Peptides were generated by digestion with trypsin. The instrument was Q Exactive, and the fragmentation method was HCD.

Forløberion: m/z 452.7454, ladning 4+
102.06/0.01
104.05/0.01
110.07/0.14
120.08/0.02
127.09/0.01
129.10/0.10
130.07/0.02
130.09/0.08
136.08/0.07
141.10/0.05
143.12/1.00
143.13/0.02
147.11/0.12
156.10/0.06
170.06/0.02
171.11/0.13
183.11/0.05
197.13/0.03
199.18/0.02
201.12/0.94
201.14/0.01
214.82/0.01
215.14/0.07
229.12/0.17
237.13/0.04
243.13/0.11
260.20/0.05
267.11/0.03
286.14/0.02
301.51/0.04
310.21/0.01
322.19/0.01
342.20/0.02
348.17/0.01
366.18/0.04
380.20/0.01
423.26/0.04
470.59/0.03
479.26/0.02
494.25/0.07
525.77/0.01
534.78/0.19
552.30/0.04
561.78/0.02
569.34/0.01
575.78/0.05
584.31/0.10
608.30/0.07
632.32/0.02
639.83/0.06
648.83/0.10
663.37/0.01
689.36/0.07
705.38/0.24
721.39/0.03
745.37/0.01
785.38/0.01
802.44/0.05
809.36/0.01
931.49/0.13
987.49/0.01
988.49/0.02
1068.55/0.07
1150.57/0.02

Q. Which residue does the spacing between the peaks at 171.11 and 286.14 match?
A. gap=115.03; residue=aspartate (D); residue mass=115.03

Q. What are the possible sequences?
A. GIDILEVHEIHEYLK
Confidence in the match: 0.99

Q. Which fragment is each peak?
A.
m/z 102.06: E immonium
m/z 110.07: H immonium
m/z 129.10: y1-H2O
m/z 130.09: y1-NH3
m/z 136.08: Y immonium
m/z 143.12: a2
m/z 147.11: y1
m/z 171.11: b2
m/z 201.12: int ID-CO
m/z 215.14: int LE-CO
m/z 229.12: int ID
m/z 237.13: int VH
m/z 243.13: int LE
m/z 260.20: y2
m/z 267.11: int HE
m/z 286.14: b3
m/z 342.20: int IDI
m/z 348.17: int EVH-H2O
m/z 366.18: int EVH
m/z 380.20: int HEI
m/z 423.26: y3
m/z 470.59: y11³⁺
m/z 479.26: int LEVH
m/z 525.77: y8-H2O²⁺
m/z 534.78: y8²⁺
m/z 552.30: y4
m/z 584.31: y9²⁺
m/z 639.83: y10-H2O²⁺
m/z 648.83: y10²⁺
m/z 689.36: y5
m/z 705.38: y11²⁺
m/z 802.44: y6
m/z 931.49: y7
m/z 1068.55: y8